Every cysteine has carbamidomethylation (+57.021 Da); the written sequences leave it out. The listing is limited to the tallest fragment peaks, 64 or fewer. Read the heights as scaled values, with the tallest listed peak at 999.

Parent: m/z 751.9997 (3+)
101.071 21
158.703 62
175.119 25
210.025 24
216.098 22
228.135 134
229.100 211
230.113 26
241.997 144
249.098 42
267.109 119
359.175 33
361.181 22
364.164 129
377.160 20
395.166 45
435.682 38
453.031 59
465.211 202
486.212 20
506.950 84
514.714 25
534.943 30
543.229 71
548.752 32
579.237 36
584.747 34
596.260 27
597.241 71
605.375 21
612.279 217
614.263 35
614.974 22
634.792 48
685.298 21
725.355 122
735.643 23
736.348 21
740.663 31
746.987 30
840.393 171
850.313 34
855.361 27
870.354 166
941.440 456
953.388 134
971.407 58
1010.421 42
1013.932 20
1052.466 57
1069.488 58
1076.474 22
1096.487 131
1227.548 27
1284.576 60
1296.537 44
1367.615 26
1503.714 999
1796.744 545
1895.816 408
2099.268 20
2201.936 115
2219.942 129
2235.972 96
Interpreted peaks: 101.07 immonium Q | 175.12 y1 | 228.14 b3 | 359.18 b4 | 361.18 y3 | 548.75 y11^2+ | 612.28 y6-H2O | 855.36 y16^2+ | 1013.93 y19^2+ | 1796.74 y17 | 1895.82 y18
Ranking:
  GGLMVSEMESHPPSQGPGDGER - fairly high, 90%
Theoretical neutral mass: 2252.9790 Da | Error: -0.8 ppm | Explained intensity: 24% | Bond coverage: 7 of 21 | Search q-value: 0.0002 | Species: Homo sapiens | Measured neutral mass: 2252.977 Da | Order taken from the database: G1-L3, E7-H11, P12-D19, G20-E21

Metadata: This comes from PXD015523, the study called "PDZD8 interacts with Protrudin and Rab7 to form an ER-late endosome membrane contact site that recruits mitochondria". The sample was taken from Homo sapiens. Experimental condition: strain: HCT116; material: cells; treatment: DSP crosslinking; extract: immunoprecipitation, on-bead tryptic digest. Digestion: trypsin. Instrument of acquisition: Q Exactive Plus. Processing: isotope clusters collapsed and converted to charge 1; other peaks left as measured.